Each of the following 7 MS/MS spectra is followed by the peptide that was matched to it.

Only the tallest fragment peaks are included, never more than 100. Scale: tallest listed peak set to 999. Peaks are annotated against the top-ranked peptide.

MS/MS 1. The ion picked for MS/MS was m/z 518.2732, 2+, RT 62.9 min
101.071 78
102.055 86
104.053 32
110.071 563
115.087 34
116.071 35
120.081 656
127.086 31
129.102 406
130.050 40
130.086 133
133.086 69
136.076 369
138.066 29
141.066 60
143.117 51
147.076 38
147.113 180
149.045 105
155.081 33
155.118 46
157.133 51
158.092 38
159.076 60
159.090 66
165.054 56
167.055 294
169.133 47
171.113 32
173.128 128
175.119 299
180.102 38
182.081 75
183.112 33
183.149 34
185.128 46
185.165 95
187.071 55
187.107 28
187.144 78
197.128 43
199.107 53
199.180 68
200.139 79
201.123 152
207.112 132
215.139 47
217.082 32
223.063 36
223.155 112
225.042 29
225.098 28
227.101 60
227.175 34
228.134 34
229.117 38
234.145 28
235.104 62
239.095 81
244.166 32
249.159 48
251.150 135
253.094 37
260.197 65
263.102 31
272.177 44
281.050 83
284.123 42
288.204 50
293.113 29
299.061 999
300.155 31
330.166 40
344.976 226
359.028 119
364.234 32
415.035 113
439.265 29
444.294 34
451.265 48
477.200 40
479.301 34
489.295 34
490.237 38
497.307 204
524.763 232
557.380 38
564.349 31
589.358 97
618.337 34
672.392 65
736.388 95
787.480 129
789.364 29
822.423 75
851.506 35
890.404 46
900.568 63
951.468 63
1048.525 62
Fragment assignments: 102.055: imm. E | 104.053: imm. M | 129.102: y1-H2O | 130.086: y1-NH3 | 147.113: y1 | 159.076: a2 | 187.071: b2 | 260.197: y2 | 300.155: b3 | 589.358: y5 | 672.392: y6-CH4SO | 736.388: y6
Putative peptide: ADIM[Oxidation]SELIK
Match probability: 0.90
Could also be: none
Mods: oxidation on M4
Formula: C44H78N10O16S
Share of listed intensity explained: 14%

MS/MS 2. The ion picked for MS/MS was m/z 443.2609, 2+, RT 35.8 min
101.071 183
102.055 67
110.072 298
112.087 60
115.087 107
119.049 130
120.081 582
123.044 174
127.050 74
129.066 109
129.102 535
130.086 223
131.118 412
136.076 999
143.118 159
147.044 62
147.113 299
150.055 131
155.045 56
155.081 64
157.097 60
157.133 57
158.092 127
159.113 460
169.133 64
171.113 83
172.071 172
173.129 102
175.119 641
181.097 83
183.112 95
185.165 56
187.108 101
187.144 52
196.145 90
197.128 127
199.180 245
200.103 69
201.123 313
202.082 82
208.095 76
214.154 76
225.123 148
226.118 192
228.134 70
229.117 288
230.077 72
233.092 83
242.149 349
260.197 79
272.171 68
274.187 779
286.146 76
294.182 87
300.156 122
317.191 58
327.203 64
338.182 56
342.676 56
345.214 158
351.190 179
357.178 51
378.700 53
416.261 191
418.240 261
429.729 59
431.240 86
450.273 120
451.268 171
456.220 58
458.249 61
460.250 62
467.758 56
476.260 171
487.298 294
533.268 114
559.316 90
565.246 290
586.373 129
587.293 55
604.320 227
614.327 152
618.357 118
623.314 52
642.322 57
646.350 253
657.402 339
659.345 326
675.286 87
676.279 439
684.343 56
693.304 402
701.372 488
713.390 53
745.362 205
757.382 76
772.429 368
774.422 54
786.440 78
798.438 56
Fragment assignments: 101.071: imm. Q | 112.087: imm. R-NH3 | 158.092: y1-NH3 | 175.119: y1 | 201.123: a2 | 229.117: b2 | 286.146: y2-NH3 | 300.156: b3 | 416.261: y3 | 487.298: y4 | 586.373: y5 | 657.402: y6 | 772.429: y7
Putative peptide: IDAVALQR
Match probability: 0.99
Could also be: none
Mods: none
Formula: C38H68N12O12
Share of listed intensity explained: 18%
Source protein: Dynactin subunit 1 (DCTN1-p150, P13496)
Species: Drosophila melanogaster

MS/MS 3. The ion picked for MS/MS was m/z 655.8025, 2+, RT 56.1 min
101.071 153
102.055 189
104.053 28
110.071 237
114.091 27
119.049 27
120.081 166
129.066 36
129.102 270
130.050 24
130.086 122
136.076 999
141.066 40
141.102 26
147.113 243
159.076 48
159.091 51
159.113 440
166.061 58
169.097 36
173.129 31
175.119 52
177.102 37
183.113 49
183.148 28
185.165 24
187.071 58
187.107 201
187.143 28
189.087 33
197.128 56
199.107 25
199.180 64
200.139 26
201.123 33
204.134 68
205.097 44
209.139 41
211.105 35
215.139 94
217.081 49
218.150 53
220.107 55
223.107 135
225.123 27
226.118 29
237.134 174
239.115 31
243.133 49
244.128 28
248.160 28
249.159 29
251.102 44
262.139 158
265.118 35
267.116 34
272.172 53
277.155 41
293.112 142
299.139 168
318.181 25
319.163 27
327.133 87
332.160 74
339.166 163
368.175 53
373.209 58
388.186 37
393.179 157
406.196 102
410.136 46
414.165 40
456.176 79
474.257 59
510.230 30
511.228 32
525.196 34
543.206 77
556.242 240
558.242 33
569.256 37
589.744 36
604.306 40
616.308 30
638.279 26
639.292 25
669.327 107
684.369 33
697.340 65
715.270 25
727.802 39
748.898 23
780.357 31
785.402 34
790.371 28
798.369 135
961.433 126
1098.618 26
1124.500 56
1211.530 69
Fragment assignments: 102.055: imm. E | 104.053: imm. M | 129.102: y1-H2O | 130.086: y1-NH3 | 136.076: imm. Y | 147.113: y1 | 159.113: a2 | 169.097: b2-H2O | 187.107: b2 | 215.139: int(EI-CO) | 223.107: int(SY-CO) | 225.123: int(EI-H2O) | 243.133: int(EI) | 244.128: y2-H2O | 249.159: int(IY-CO) | 251.102: int(SY) | 262.139: y2 | 265.118: int(YE-CO) | 277.155: int(IY) | 293.112: int(YE) | 299.139: int(YY-CO) | 327.133: int(YY) | 332.160: b3-H2O | 388.186: int(YEI-H2O) | 393.179: y3 | 406.196: int(YEI) | 410.136: int(YMD) | 414.165: int(SYY) | 456.176: int(YYE) | 543.206: int(SYYE) | 556.242: y4 | 569.256: int(YYEI) | 669.327: y5 | 780.357: y6-H2O | 798.369: y6 | 961.433: y7 | 1124.500: y8 | 1211.530: y9
Putative peptide: VSYYEIYMDK
Match probability: 0.99
Could also be: none
Mods: none
Formula: C61H87N11O19S
Share of listed intensity explained: 62%

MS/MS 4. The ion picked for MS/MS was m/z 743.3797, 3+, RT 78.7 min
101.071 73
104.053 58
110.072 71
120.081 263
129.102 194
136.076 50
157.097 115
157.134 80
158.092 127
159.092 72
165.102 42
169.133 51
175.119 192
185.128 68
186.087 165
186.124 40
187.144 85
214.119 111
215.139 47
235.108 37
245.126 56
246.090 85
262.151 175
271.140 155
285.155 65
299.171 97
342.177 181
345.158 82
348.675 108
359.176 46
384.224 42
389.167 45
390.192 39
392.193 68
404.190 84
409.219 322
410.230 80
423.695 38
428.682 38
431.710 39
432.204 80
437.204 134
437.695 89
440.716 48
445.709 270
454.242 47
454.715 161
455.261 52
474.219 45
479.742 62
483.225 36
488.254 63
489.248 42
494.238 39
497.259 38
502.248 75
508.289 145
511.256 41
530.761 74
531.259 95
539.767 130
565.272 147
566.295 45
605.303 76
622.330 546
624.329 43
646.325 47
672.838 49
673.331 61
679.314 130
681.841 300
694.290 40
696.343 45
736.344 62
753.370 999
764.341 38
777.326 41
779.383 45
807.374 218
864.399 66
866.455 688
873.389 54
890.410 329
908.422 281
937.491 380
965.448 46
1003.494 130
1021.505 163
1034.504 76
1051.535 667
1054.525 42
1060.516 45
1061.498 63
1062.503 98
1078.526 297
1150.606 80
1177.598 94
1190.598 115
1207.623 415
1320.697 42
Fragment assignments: 101.071: imm. Q | 104.053: imm. M | 110.072: imm. H | 120.081: imm. F | 129.102: int(GV-CO) | 157.097: int(GV) | 157.134: a2 | 158.092: y1-NH3 | 175.119: y1 | 185.128: b2 | 186.087: int(NA) | 186.124: int(VN-CO) | 187.144: int(TI-CO) | 214.119: int(VN) | 215.139: int(TI) | 235.108: int(FS) | 245.126: y2-NH3 | 246.090: int(MN) | 262.151: y2 | 271.140: int(GVN) | 285.155: int(VNA) | 299.171: int(NAL) | 342.177: int(GVNA) | 345.158: int(MNV) | 359.176: int(LMN) | 384.224: int(IGVN) | 392.193: y3-NH3 | 404.190: b7 2+ | 409.219: y3 | 445.709: b8-H2O 2+ | 454.715: b8 2+ | 502.248: b9-H2O 2+ | 508.289: y4 | 511.256: b9 2+ | 530.761: b10-H2O 2+ | 531.259: b10-NH3 2+ | 539.767: b10 2+ | 565.272: b5 | 605.303: y5-NH3 | 622.330: y5 | 646.325: b12 2+ | 672.838: b13-H2O 2+ | 673.331: b13-NH3 2+ | 679.314: b6 | 681.841: b13 2+ | 736.344: y6-NH3 | 753.370: y6 | 779.383: a7 | 807.374: b7 | 866.455: y7 | 890.410: b8-H2O | 908.422: b8 | 937.491: y8 | 1003.494: b9-H2O | 1021.505: b9 | 1034.504: y9-NH3 | 1051.535: y9 | 1060.516: b10-H2O | 1061.498: b10-NH3 | 1078.526: b10 | 1150.606: y10 | 1177.598: b11 | 1190.598: y11-NH3 | 1207.623: y11 | 1320.697: y12
Putative peptide: LADHQNQTIGVNALMNVFSR
Match probability: 0.99
Could also be: none
Mods: none
Formula: C95H154N30O30S
Share of listed intensity explained: 85%
Source protein: Aluminum tubes, isoform G (alt, Q960Y8)
Species: Drosophila melanogaster

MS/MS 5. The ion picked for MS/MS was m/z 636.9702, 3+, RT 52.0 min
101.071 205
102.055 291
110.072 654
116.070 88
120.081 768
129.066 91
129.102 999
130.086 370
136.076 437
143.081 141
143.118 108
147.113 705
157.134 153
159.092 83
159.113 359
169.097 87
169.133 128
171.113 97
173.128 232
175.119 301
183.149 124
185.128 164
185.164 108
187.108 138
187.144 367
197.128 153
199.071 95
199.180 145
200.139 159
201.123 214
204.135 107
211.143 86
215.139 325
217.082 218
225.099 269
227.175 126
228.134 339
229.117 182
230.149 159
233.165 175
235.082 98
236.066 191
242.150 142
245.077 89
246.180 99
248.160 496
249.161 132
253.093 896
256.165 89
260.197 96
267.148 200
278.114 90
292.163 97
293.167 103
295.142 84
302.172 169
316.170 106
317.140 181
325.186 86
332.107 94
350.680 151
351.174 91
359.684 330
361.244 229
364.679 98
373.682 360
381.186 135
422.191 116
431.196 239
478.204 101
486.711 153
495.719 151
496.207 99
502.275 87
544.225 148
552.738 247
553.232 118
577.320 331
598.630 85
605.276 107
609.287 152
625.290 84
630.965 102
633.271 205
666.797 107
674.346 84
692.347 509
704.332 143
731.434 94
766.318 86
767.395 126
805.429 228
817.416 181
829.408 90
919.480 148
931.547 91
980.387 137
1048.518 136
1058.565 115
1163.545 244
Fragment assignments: 102.055: imm. E | 110.072: imm. H | 116.070: y2-NH3 2+ | 129.102: y1-H2O | 130.086: y1-NH3 | 147.113: y1 | 187.144: int(LT-CO) | 197.128: int(LT-H2O) | 199.071: int(SE-H2O) | 200.139: int(NL-CO) | 201.123: int(ID-CO) | 215.139: int(LT) | 217.082: int(SE) | 225.099: a2 | 228.134: int(NL) | 229.117: int(ID) | 230.149: y2-H2O | 235.082: b2-H2O | 245.077: int(DE) | 248.160: y2 | 253.093: b2 | 317.140: b5 2+ | 332.107: int(DSE) | 361.244: y3 | 364.679: b6-H2O 2+ | 373.682: b6 2+ | 381.186: b3 | 422.191: b7-H2O 2+ | 431.196: b7 2+ | 478.204: b4-H2O | 486.711: b8-H2O 2+ | 495.719: b8 2+ | 544.225: b9-NH3 2+ | 552.738: b9 2+ | 577.320: y5 | 598.630: y15 3+ | 605.276: a5 | 609.287: b10 2+ | 630.965: p-H2O 3+ | 633.271: b5 | 666.797: b11 2+ | 692.347: y6 | 766.318: b13-NH3 2+ | 805.429: y7 | 919.480: y8 | 1048.518: y9 | 1163.545: y10
Putative peptide: DHKDHIDENLDSELTK
Match probability: 0.99
Could also be: none
Mods: none
Formula: C79H125N23O32
Share of listed intensity explained: 60%
Source protein: IP09819p (Dmel\CG15602, Q4QQ70)
Species: Drosophila melanogaster

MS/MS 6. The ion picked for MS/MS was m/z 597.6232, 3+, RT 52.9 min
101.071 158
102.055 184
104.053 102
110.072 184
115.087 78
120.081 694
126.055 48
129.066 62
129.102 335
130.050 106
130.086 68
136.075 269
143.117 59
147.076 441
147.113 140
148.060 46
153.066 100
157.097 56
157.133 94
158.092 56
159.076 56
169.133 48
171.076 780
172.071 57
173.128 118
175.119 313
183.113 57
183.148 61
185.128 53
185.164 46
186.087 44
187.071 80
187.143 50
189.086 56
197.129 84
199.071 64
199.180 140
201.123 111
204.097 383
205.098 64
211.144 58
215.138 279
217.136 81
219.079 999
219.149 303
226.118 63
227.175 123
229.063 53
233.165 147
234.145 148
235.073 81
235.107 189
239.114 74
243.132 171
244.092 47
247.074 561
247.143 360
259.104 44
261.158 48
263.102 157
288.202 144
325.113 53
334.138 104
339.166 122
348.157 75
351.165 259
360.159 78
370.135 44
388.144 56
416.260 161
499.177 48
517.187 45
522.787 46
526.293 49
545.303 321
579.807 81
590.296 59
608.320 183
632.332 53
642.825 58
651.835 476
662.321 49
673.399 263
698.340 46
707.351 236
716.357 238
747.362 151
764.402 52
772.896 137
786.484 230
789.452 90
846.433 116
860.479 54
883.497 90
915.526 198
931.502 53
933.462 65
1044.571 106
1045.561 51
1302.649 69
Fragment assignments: 101.071: imm. Q | 102.055: imm. E | 104.053: imm. M | 158.092: y1-NH3 | 175.119: y1 | 219.079: a2 | 229.063: b2-H2O | 247.074: b2 | 259.104: int(SGN) | 288.202: y2 | 360.159: b3 | 388.144: int(ESGN) | 416.260: y3 | 522.787: y8 2+ | 545.303: y4 | 579.807: y9 2+ | 608.320: y10 2+ | 642.825: y11-H2O 2+ | 651.835: y11 2+ | 673.399: y5 | 707.351: y12-H2O 2+ | 716.357: y12 2+ | 772.896: y13 2+ | 786.484: y6 | 915.526: y7 | 1044.571: y8
Putative peptide: DMLESGNEELKEQLR
Match probability: 0.99
Could also be: none
Mods: none
Formula: C73H123N21O29S
Share of listed intensity explained: 37%
Source protein: Kinesin-like kinetochore motor protein CENP-meta (cmet, Q9NCG0)
Species: Drosophila melanogaster

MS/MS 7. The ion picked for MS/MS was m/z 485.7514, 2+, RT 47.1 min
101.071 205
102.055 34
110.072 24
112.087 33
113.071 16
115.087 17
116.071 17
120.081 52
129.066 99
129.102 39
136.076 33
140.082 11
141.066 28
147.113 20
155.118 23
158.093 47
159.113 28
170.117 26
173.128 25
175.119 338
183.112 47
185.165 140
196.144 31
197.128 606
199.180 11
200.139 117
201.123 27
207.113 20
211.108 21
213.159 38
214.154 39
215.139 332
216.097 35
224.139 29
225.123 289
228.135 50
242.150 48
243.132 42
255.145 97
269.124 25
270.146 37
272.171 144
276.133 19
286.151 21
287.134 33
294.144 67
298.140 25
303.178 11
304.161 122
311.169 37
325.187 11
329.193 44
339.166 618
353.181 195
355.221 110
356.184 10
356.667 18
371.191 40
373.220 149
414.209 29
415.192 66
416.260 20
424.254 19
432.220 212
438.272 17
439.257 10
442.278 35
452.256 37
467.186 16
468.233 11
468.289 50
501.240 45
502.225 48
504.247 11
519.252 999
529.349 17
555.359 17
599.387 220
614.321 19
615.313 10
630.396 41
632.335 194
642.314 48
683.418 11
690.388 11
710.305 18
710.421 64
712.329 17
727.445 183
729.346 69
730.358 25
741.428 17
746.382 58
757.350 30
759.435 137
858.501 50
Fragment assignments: 101.071: imm. Q | 102.055: imm. E | 112.087: imm. R-NH3 | 158.093: y1-NH3 | 173.128: int(LS-CO) | 175.119: y1 | 183.112: int(LS-H2O) | 197.128: a2 | 200.139: int(LN-CO) | 201.123: int(LS) | 207.113: b2-H2O | 216.097: int(SQ) | 225.123: b2 | 228.135: int(LN) | 286.151: y2-H2O | 287.134: y2-NH3 | 304.161: y2 | 311.169: a3 | 339.166: b3 | 414.209: y3-H2O | 415.192: y3-NH3 | 432.220: y3 | 501.240: y4-H2O | 502.225: y4-NH3 | 519.252: y4 | 614.321: y5-H2O | 615.313: y5-NH3 | 632.335: y5 | 729.346: y6-NH3 | 746.382: y6
Putative peptide: [Gln->pyro-Glu]-QLNLSQER
Match probability: 0.99
Could also be: none
Mods: cyclisation to pyroglutamate on the N-terminus
Formula: C40H67N13O15
Share of listed intensity explained: 57%

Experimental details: The biological source of the sample is Drosophila melanogaster. The sample was digested using trypsin. These are HCD spectra acquired on Q Exactive.